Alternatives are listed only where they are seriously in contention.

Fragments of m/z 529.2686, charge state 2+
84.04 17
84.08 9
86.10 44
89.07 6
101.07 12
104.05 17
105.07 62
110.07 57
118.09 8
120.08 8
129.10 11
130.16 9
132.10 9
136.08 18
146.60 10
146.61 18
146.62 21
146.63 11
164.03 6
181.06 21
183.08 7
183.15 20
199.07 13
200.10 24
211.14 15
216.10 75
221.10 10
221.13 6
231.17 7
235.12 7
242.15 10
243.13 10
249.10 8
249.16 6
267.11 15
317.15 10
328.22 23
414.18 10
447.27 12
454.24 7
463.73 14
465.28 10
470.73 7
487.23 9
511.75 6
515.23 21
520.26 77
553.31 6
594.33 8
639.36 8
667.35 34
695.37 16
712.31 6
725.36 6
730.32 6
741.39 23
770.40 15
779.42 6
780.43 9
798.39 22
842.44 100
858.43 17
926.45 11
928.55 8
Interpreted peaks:
- y1, 118.09
- y2, 231.17
- y3, 328.22
- y4, 465.28
- y5, 594.33
- y6, 741.39
- y7, 842.44
- b2, 216.10
- b3, 317.15
- b6, 730.32
- b8 2+, 470.73
- y4-H2O, 447.27
- b2-NH3, 199.07
- b6-H2O, 712.31
- parent-H2O 2+, 520.26
- int(PL-CO), 183.15
- int(PL), 211.14
- int(HP), 235.12
- int(EH-H2O), 249.10
- int(EH), 267.11
- int(FEH), 414.18
- int(TFEH), 515.23
- imm. E-H2O, 84.04
- imm. L/I, 86.10
- imm. Q, 101.07
- imm. H, 110.07
- imm. F, 120.08
Sequence: SQTFEHPLV, very high, 99%
Modifications: none
Molecular formula: C48H72N12O15
Calculated monoisotopic mass: 1056.5240 Da
Explained intensity: 56%
Backbone bonds with an ion: 7 of 8
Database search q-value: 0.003
Observed mass: 1056.523 Da
Probably mixed in: RPAEVGGMQL (2+, m/z 529.28): y1 132.10, b4 454.24, b5 553.31, b7 667.35, b8 798.39, b9 926.45

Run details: Species of origin: Homo sapiens. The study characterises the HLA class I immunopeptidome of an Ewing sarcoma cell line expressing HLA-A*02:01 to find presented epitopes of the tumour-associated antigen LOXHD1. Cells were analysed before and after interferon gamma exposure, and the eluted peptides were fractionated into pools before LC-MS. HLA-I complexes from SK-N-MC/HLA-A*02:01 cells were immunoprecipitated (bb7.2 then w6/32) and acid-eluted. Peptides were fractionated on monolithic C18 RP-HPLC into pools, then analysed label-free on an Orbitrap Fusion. Sample conditions: run type: fraction series; strain: SK-N-MC expressing HLA-A*02:01; material: cells; health: Ewing sarcoma; treatment: interferon gamma; dose: 100 IU/mL; time: 24 h; extract: HLA class I peptides (bb7.2 immunoprecipitation); fraction: 8. The peptides were measured without protease digestion. Fragmentation by HCD; spectra measured on Orbitrap Fusion.